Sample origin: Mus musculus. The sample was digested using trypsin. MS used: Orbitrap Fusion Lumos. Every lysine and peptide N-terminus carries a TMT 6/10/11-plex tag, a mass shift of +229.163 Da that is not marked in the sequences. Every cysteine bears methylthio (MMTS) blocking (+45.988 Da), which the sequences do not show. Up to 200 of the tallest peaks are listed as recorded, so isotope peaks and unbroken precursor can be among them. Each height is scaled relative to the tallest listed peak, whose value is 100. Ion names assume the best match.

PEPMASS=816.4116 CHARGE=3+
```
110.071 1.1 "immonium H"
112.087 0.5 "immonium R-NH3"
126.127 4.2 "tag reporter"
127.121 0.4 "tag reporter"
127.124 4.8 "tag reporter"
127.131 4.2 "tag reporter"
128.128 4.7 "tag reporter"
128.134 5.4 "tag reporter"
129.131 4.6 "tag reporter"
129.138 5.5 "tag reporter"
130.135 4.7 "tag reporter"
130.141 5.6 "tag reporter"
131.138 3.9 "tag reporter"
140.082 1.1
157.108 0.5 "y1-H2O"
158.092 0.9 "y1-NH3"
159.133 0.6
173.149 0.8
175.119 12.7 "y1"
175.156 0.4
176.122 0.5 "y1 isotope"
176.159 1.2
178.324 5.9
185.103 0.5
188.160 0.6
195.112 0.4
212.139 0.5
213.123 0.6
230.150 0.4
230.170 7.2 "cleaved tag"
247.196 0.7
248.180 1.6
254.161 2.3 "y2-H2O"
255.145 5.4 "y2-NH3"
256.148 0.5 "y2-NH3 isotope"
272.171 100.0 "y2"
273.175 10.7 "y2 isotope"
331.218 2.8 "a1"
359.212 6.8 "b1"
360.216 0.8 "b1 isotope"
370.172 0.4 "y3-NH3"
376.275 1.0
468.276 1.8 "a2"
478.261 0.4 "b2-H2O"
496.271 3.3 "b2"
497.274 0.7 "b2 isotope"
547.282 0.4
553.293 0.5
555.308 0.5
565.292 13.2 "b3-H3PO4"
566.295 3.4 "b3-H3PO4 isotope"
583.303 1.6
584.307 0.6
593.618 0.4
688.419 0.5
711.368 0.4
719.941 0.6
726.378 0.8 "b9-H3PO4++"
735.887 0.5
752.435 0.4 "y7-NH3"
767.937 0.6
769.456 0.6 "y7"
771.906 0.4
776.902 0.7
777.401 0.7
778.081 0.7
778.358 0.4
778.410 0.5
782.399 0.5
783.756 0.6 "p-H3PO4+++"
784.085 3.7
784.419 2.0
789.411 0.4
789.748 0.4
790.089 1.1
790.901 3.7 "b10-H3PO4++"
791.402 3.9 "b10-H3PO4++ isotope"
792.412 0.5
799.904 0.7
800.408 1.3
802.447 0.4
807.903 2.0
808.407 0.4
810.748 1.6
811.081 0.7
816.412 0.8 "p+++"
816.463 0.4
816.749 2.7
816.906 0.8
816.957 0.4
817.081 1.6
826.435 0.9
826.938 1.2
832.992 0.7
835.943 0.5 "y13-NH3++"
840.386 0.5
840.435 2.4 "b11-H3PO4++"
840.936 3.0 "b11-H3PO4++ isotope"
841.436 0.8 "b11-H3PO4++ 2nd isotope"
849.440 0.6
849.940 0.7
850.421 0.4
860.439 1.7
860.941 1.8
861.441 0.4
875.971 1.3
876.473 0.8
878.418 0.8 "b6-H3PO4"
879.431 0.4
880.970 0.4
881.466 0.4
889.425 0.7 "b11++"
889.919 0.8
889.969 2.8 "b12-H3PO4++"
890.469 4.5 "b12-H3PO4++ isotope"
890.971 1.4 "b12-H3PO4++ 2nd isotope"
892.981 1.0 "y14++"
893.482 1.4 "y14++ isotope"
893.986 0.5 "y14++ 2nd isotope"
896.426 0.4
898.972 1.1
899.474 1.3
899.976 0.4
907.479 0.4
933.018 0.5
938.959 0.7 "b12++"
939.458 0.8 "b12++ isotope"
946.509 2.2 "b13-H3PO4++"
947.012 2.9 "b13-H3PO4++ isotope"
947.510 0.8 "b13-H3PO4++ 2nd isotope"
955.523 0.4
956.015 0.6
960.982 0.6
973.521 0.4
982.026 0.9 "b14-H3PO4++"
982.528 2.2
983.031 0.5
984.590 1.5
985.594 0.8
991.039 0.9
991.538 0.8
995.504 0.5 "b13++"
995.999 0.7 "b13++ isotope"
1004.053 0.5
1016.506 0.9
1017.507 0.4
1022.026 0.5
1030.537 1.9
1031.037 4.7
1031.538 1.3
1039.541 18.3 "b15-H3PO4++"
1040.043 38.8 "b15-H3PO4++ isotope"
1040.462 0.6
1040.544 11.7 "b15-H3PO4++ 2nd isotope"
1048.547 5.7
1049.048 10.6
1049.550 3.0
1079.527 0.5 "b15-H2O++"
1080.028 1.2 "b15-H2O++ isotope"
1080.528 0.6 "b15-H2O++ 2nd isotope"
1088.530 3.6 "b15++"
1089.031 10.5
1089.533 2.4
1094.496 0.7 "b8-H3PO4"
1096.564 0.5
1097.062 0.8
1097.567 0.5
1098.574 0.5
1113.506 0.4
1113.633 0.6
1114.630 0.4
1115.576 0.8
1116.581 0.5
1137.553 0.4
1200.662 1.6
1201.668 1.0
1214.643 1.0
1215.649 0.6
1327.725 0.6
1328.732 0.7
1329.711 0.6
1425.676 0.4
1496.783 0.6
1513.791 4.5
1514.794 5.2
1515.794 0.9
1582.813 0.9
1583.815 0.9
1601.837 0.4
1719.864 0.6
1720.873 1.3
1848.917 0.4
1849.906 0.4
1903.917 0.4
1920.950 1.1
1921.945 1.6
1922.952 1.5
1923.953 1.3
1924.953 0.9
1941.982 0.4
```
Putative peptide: EHS[Phospho]PSESEKEVVIADPR
ID confidence: about even
Other candidates: EHSPSES[Phospho]EKEVVIADPR, less likely; EHSPS[Phospho]ESEKEVVIADPR, less likely
Too few site-determining ions to place the modification firmly.
From protein: Transcriptional repressor NF-X1 (Nfx1, B1AY10); Taxon: Mus musculus; Observed mass: 2446.213 Da